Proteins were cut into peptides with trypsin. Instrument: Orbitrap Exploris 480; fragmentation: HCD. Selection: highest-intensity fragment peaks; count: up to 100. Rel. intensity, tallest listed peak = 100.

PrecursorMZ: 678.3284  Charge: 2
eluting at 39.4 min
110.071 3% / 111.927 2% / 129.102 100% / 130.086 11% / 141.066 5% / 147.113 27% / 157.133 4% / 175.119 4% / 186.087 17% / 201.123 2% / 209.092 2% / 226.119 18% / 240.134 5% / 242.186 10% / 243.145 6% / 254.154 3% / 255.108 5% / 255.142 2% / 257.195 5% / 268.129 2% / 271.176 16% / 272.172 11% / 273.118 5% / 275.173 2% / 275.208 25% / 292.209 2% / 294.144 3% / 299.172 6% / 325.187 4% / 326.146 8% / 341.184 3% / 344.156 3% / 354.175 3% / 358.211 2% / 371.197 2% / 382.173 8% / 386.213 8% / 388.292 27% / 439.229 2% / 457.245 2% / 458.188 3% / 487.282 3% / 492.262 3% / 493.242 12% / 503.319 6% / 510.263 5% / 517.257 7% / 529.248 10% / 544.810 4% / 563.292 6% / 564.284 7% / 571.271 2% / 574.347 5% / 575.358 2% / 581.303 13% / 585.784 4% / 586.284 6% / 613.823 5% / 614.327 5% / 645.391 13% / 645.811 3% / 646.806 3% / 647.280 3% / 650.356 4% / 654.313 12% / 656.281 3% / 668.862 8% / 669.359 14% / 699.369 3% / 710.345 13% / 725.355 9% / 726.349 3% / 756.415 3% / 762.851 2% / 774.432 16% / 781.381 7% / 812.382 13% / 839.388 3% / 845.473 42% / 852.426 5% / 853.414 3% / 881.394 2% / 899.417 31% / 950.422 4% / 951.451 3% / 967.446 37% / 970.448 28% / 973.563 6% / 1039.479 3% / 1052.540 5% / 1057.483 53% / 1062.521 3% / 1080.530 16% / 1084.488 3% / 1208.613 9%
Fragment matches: 110.071 = immonium H, 175.119 = y1+, 186.087 = b3+, 255.142 = y2-NH3+, 271.176 = a4+, 272.172 = y2+, 299.172 = b4+, 386.213 = y3+, 439.229 = b6-H2O+, 457.245 = b6+, 517.257 = y4+, 529.248 = y10++, 585.784 = y11++, 654.313 = y5+, 725.355 = y6+, 812.382 = y7+, 839.388 = b10+, 881.394 = y8-H2O+, 899.417 = y8+, 970.448 = b11+, 1039.479 = y10-H2O+, 1057.483 = y10+, 1084.488 = b12+
Interpretation: GGAISASSAHMNPR
Certainty: high
Chemical formula: C54H90N20O19S | Precursor error: +0.8 ppm | Matched intensity: 29% | Cleavages seen: 10 of 13 | Order taken from the database: G1-A3, S5-A6